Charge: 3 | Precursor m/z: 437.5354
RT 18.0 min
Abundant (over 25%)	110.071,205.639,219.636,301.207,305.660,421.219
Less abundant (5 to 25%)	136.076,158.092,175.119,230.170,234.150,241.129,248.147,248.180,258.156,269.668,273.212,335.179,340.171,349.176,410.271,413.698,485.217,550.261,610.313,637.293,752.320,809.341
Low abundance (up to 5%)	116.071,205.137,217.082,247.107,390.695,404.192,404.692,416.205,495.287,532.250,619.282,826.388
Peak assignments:
y1 175.119
y3 485.217
b1 301.207
b2^2 219.636
b3 495.287
b3^2 248.147
b4 610.313
b4^2 305.660
b5^2 349.176
b6 826.388
b6^2 413.698
y1-17 158.092
y2-64 258.156
y3-64 421.219
y4-64 550.261
y5-64 637.293
y6-64 752.320
y7-64 809.341
b5-18^2 340.171
b6-18^2 404.692
a1 273.212
a2 410.271
precursor-64^3 416.205
SE internal 217.082
immonium H 110.071
immonium Y 136.076
cleaved tag 230.170
Best hit: [TMT6plex]-AHGDSEYM[Oxidation]R
Match confidence: 99%
Calculated mass: 1309.5924 Da
Error: -6.1 ppm
Intensity explained: 73%
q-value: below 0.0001
Organism: Equus caballus
Precursor neutral mass: 1309.584 Da

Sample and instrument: Biological source: Equus caballus. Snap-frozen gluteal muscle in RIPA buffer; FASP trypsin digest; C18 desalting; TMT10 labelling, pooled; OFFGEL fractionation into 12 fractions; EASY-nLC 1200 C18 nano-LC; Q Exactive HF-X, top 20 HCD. Sample conditions: strain: Warmblood; material: gluteus medius muscle; mixed groups: myofibrillar myopathy and control horses in one TMT10 set; extract: RIPA buffer protein extract, tryptic peptides. Proteolysis was carried out with trypsin.